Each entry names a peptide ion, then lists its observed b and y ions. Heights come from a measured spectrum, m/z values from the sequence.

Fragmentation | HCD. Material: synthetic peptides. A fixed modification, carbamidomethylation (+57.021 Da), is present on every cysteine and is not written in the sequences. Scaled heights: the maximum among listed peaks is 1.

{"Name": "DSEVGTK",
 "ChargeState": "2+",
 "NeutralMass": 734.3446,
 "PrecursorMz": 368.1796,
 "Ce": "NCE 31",
 "m_z": [147.113, 203.066, 248.160, 305.182, 332.109, 404.250, 533.293, 620.325],
 "relInt": [0.490, 0.225, 0.234, 1.000, 0.055, 0.914, 0.556, 0.232],
 "label": ["y1", "b2", "y2", "y3", "b3", "y4", "y5", "y6"]}

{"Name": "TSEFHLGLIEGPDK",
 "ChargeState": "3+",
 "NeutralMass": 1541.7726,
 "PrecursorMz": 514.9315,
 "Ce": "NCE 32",
 "m_z": [147.113, 180.100, 189.087, 208.611, 262.140, 301.632, 318.130, 329.674, 358.174, 359.193, 386.685, 416.214, 443.227, 465.198, 471.269, 499.769, 539.798, 545.257, 602.257, 613.332, 658.341, 677.854, 715.341, 721.370, 771.425, 772.362, 828.446, 885.446, 941.530, 998.531, 1078.589, 1184.595, 1225.658],
 "relInt": [0.175, 0.010, 0.374, 0.012, 0.070, 0.034, 0.021, 0.038, 0.008, 0.261, 0.026, 0.955, 0.011, 0.012, 0.005, 0.006, 0.686, 0.676, 0.108, 0.344, 0.354, 0.280, 0.044, 0.909, 0.131, 0.136, 1.000, 0.197, 0.516, 0.029, 0.110, 0.006, 0.021],
 "label": ["y1", "y3(2+)", "b2", "y4(2+)", "y2", "b5(2+)", "b3", "y6(2+)", "b6(2+)", "y3", "b7(2+)", "y4", "b8(2+)", "b4", "y9(2+)", "b9(2+)", "y10(2+)", "y5", "b5", "y11(2+)", "y6", "y12(2+)", "b6", "y13(2+)", "y7", "b7", "y8", "b8", "y9", "b9", "y10", "b11", "y11"]}

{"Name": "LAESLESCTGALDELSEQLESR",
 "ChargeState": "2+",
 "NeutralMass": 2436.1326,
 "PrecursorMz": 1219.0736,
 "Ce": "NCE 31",
 "m_z": [175.119, 185.128, 262.151, 314.171, 391.194, 401.203, 504.278, 514.287, 632.336, 643.330, 730.362, 761.379, 848.411, 961.495, 1090.537, 1205.564, 1318.649, 1389.686, 1446.707, 1547.755, 1794.817, 1923.860],
 "relInt": [0.302, 0.455, 0.816, 0.456, 0.620, 0.597, 0.640, 0.255, 0.613, 0.294, 0.125, 0.308, 1.000, 0.553, 0.521, 0.815, 0.571, 0.346, 0.737, 0.521, 0.255, 0.137],
 "label": ["y1", "b2", "y2", "b3", "y3", "b4", "y4", "b5", "y5", "b6", "b7", "y6", "y7", "y8", "y9", "y10", "y11", "y12", "y13", "y14", "y16", "y17"]}

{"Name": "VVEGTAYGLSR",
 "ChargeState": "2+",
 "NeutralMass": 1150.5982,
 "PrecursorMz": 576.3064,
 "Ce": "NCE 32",
 "m_z": [175.119, 199.144, 262.151, 298.164, 328.187, 333.682, 384.206, 385.208, 432.257, 486.256, 526.772, 557.293, 595.320, 666.357, 720.356, 767.405, 824.426, 953.469, 1052.537],
 "relInt": [0.058, 0.501, 0.061, 0.006, 0.042, 0.004, 0.006, 0.013, 0.267, 0.006, 0.007, 0.006, 0.269, 0.209, 0.002, 0.111, 0.496, 1.000, 0.070],
 "label": ["y1", "b2", "y2", "y5(2+)", "b3", "y6(2+)", "y7(2+)", "b4", "y4", "b5", "y10(2+)", "b6", "y5", "y6", "b7", "y7", "y8", "y9", "y10"]}

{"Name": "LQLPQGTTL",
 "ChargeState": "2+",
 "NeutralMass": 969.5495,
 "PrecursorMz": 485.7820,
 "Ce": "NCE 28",
 "m_z": [132.102, 233.150, 242.150, 355.234, 616.330, 637.367, 738.414, 839.462],
 "relInt": [0.775, 0.594, 1.000, 0.641, 0.354, 0.060, 0.145, 0.163],
 "label": ["y1", "y2", "b2", "b3", "y6", "b6", "b7", "b8"]}

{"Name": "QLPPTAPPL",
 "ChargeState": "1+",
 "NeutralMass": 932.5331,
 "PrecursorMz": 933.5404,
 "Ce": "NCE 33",
 "m_z": [229.155, 242.150, 326.207, 339.203, 397.245, 436.255, 537.303, 595.345, 608.340, 692.398, 705.393],
 "relInt": [0.241, 0.053, 1.000, 0.167, 0.035, 0.012, 0.012, 0.045, 0.153, 0.832, 0.016],
 "label": ["y2", "b2", "y3", "b3", "y4", "b4", "b5", "y6", "b6", "y7", "b7"]}

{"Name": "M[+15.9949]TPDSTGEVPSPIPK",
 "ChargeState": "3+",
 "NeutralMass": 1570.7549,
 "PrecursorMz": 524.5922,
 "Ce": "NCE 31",
 "m_z": [147.113, 244.166, 249.090, 319.697, 357.250, 369.231, 454.302, 461.170, 541.334, 548.202, 638.387, 649.250, 662.343, 706.271, 737.456, 835.314, 866.498, 923.520, 1111.599],
 "relInt": [0.124, 1.000, 0.325, 0.184, 0.063, 0.034, 0.118, 0.055, 0.105, 0.062, 0.716, 0.039, 0.077, 0.104, 0.091, 0.363, 0.020, 0.052, 0.023],
 "label": ["y1", "y2", "b2", "y6(2+)", "y3", "y7(2+)", "y4", "b4", "y5", "b5", "y6", "b6", "y13(2+)", "b7", "y7", "b8", "y8", "y9", "y11"]}

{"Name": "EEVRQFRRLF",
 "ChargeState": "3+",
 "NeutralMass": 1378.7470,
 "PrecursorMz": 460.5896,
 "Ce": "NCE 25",
 "m_z": [166.086, 259.092, 369.724, 433.753, 551.299],
 "relInt": [0.659, 0.216, 0.499, 1.000, 0.477],
 "label": ["y1", "b2", "y5(2+)", "y6(2+)", "b8(2+)"]}

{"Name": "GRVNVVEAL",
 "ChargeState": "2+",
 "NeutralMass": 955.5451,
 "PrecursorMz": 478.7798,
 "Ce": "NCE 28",
 "m_z": [132.102, 203.139, 263.658, 313.193, 313.198, 332.182, 377.714, 526.310, 625.378, 754.421, 825.458],
 "relInt": [0.557, 0.432, 0.038, 0.129, 0.129, 0.040, 0.062, 0.346, 0.424, 1.000, 0.475],
 "label": ["y1", "y2", "b5(2+)", "b6(2+)", "b3", "y3", "b7(2+)", "b5", "b6", "b7", "b8"]}